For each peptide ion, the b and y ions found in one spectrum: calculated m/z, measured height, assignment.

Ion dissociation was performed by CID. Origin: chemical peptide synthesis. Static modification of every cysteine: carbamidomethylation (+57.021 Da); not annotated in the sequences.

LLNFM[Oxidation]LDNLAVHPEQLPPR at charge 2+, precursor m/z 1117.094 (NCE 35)
[369.224,139](y3)  [482.309,28](y4)
[610.367,83](y5)  [799.936,55](y14++)
[836.462,999](y7)  [863.433,83](b7)
[873.454,28](y15++)  [946.988,28](y16++)
[973.521,971](y8)  [977.476,55](b8)
[981.511,55](b17++)  [1004.009,83](y17++)
[1060.552,28](y18++)  [1072.590,333](y9)
[1090.560,111](b9)  [1143.627,333](y10)
[1161.597,55](b10)  [1256.711,83](y11)
[1260.666,111](b11)  [1370.754,278](y12)
[1397.725,444](b12)  [1485.781,83](y13)
[1598.865,55](y14)  [1623.820,28](b14)
[1864.963,166](b16)

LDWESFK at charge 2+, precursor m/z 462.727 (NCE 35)
[229.118,320](b2)  [294.181,20](y2)
[348.671,50](y5++)  [381.213,70](y3)
[415.198,30](b3)  [510.256,100](y4)
[544.240,40](b4)  [696.335,999](y5)
[778.341,10](b6)  [811.362,220](y6)

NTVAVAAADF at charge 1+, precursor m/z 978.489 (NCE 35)
[386.203,51](b4)  [423.187,20](y4)
[485.272,133](b5)  [494.225,61](y5)
[556.309,163](b6)  [593.293,71](y6)
[627.346,275](b7)  [664.330,102](y7)
[698.383,489](b8)  [763.398,51](y8)
[813.410,999](b9)  [864.446,20](y9)